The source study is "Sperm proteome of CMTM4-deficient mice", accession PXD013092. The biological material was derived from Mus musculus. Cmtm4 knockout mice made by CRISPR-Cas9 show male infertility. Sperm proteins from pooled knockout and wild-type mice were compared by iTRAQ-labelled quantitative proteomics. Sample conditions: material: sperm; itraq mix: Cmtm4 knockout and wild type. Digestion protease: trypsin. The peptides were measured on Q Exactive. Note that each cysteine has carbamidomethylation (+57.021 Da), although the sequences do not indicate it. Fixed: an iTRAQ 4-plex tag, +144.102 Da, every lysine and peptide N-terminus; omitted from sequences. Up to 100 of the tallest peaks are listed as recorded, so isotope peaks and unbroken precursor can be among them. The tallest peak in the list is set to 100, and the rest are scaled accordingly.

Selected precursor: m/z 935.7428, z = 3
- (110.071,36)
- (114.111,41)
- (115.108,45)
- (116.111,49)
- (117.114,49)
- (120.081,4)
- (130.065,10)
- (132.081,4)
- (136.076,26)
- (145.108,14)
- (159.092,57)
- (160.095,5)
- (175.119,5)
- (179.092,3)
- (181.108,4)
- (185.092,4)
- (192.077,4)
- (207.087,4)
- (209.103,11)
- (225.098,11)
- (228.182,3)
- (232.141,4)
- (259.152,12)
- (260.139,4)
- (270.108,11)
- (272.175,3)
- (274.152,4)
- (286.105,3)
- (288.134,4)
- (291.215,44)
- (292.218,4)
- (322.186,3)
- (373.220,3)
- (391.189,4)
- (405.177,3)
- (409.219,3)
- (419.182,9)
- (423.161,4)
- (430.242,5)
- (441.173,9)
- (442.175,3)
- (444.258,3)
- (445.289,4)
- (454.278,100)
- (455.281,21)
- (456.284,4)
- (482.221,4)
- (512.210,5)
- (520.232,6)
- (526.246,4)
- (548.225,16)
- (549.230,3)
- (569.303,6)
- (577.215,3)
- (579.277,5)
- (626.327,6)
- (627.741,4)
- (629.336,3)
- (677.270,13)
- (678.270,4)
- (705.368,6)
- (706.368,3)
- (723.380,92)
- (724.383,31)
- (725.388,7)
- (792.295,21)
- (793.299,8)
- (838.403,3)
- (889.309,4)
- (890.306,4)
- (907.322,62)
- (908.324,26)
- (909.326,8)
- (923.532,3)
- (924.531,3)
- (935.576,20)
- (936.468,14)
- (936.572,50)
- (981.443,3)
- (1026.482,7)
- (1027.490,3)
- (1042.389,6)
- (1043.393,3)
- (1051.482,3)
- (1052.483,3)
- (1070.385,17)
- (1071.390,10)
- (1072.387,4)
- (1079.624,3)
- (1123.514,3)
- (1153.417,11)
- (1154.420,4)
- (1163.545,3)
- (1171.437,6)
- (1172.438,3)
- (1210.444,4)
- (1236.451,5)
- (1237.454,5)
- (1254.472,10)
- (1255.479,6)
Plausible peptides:
* NCEEDDYTTWLAHSTDPGDYK, probability 0.99
Modified residues: only the fixed ones
Chemical formula: C115[13C]6H173N29[15N]2O44S
Theoretical neutral mass: 2804.2115 Da
Share of listed intensity explained: 82%
Species: Mus musculus
Order not fixed by the main ion series: T9-A12, S14-T15
Assignments: 291.215 [y1 +K] | 454.278 [y2 +Y] | 569.303 [y3 +D] | 626.327 [y4 +G] | 723.380 [y5 +P] | 838.403 [y6 +D] | 1026.482 [y8 +ST] | 1163.545 [y9 +H] | 259.152 [b1 +N] | 419.182 [b2 +C] | 548.225 [b3 +E] | 677.270 [b4 +E] | 792.295 [b5 +D] | 907.322 [b6 +D] | 1070.385 [b7 +Y] | 1171.437 [b8 +T] | 705.368 [y5-18] | 889.309 [b6-18] | 1153.417 [b8-18] | 1254.472 [b9-18] | 391.189 [a2] | 520.232 [a3] | 1042.389 [a7] | 181.108 [int. AH-28] | 207.087 [int. HS-18] | 209.103 [int. AH] | 225.098 [int. HS] | 260.139 [int. TW-28] | 270.108 [int. DPG] | 288.134 [int. TW] | 322.186 [int. LAH] | 409.219 [int. LAHS] | 441.173 [int. HSTD] | 110.071 [immonium H] | 136.076 [immonium Y] | 159.092 [immonium W] | 145.108 [tag ion] | 114.111 [tag reporter] | 115.108 [tag reporter] | 116.111 [tag reporter] | 117.114 [tag reporter] | 160.095 [immonium W 13C] | 292.218 [y1 13C] | 442.175 [int. HSTD 13C] | 455.281 [y2 13C] | 456.284 [y2 13C2] | 549.230 [b3 13C] | 678.270 [b4 13C] | 706.368 [y5-18 13C] | 724.383 [y5 13C] | 725.388 [y5 13C2] | 793.299 [b5 13C] | 890.306 [b6-18 13C] | 908.324 [b6 13C] | 909.326 [b6 13C2] | 1027.490 [y8 13C] | 1043.393 [a7 13C] | 1071.390 [b7 13C] | 1072.387 [b7 13C2] | 1154.420 [b8-18 13C] | 1172.438 [b8 13C] | 1255.479 [b9-18 13C]